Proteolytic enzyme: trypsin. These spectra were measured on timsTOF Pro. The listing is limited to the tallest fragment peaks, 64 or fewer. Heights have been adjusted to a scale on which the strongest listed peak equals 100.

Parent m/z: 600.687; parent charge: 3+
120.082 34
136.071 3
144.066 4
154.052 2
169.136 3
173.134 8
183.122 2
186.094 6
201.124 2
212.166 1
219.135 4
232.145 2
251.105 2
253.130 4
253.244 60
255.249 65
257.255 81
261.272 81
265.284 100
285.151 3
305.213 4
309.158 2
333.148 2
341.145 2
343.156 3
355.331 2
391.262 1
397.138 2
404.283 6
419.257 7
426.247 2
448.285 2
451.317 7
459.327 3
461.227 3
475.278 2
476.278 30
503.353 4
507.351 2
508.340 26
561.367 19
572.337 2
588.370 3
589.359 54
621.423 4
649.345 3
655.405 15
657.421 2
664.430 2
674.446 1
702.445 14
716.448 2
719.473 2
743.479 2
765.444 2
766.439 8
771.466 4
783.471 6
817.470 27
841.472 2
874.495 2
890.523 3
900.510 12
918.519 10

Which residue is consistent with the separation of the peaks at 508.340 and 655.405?
The distance between the peaks is 147.065, which fits the residue mass of phenylalanine (F), 147.068.

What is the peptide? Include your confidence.
[TMTpro]-NGIIDTVQFGK[TMTpro]
How sure: near certain

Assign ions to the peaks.
120.08 = Imm-F, 305.21 = tag ion, 391.26 = a1, 419.26 = b1, 448.29 = a2, 451.32 = y1, 476.28 = b2, 508.34 = y2, 561.37 = a3, 572.34 = b3-NH3, 589.36 = b3, 655.41 = y3, 674.45 = a4, 702.45 = b4, 766.44 = y4-NH3, 783.47 = y4, 817.47 = b5, 890.52 = a6, 900.51 = b6-H2O, 918.52 = b6

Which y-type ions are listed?
y1, y2, y3 and y4.